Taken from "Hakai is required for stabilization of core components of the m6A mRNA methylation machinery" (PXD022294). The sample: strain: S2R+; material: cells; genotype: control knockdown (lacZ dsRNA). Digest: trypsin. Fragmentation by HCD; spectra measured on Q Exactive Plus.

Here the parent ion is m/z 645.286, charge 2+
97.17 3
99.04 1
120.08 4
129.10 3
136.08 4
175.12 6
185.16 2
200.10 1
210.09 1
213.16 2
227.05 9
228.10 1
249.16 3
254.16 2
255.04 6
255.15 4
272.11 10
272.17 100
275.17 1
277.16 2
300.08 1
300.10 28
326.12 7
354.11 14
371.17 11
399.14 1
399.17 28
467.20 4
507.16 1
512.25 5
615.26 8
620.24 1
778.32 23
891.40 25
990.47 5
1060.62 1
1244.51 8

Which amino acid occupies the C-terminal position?
Arginine [R].

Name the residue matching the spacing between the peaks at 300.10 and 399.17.
Between the peaks lies a gap of 99.07, matching valine (V), for which the residue mass is 99.07.

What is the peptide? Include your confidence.
1. C(nem)AVLYC(nem)DPR - 0.99

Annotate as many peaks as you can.
* 175.12 = y1
* 272.17 = y2
* 615.26 = y4
* 778.32 = y5
* 891.40 = y6
* 990.47 = y7
* 300.10 = b2
* 399.17 = b3
* 512.25 = b4
* 254.16 = y2-H2O
* 255.15 = y2-NH3
* 272.11 = a2
* 371.17 = a3
* 185.16 = internal-VL-CO
* 213.16 = internal-VL
* 249.16 = internal-LY-CO
* 277.16 = internal-LY
* 507.16 = internal-YC(nem)D
* 620.24 = internal-LYC(nem)D
* 136.08 = immonium Y